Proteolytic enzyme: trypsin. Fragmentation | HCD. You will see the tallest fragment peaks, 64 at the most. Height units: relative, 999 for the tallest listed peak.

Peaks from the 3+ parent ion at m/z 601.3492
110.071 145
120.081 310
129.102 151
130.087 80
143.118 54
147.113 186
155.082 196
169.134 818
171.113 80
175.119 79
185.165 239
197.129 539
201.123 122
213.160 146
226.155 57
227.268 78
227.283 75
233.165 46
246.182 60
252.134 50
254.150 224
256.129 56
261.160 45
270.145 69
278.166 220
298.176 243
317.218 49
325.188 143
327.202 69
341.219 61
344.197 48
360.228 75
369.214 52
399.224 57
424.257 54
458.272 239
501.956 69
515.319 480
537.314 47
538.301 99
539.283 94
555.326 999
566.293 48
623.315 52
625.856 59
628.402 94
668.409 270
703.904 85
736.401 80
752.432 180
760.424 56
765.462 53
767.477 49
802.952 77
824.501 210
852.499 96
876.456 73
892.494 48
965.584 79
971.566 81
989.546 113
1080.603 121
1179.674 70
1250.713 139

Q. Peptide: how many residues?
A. Peptide length = 17 residues.

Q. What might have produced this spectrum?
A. VIFLTADAFGVLPPVSR
Est. probability: 99%
Alternatives: none close

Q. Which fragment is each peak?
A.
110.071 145 none
120.081 310 immonium F
129.102 151 none
130.087 80 none
143.118 54 none
147.113 186 none
155.082 196 none
169.134 818 none
171.113 80 none
175.119 79 y1
185.165 239 a2
197.129 539 none
201.123 122 none
213.160 146 b2
226.155 57 none
227.268 78 none
227.283 75 none
233.165 46 none
246.182 60 none
252.134 50 none
254.150 224 none
256.129 56 none
261.160 45 none
270.145 69 none
278.166 220 y5++
298.176 243 none
317.218 49 none
325.188 143 none
327.202 69 none
341.219 61 none
344.197 48 y3-NH3
360.228 75 b3
369.214 52 none
399.224 57 none
424.257 54 none
458.272 239 y4
501.956 69 none
515.319 480 none
537.314 47 y5-H2O
538.301 99 y5-NH3
539.283 94 none
555.326 999 y5
566.293 48 none
623.315 52 none
625.856 59 none
628.402 94 none
668.409 270 y6
703.904 85 none
736.401 80 none
752.432 180 none
760.424 56 b7
765.462 53 none
767.477 49 y7
802.952 77 none
824.501 210 y8
852.499 96 none
876.456 73 none
892.494 48 none
965.584 79 none
971.566 81 y9
989.546 113 none
1080.603 121 none
1179.674 70 none
1250.713 139 none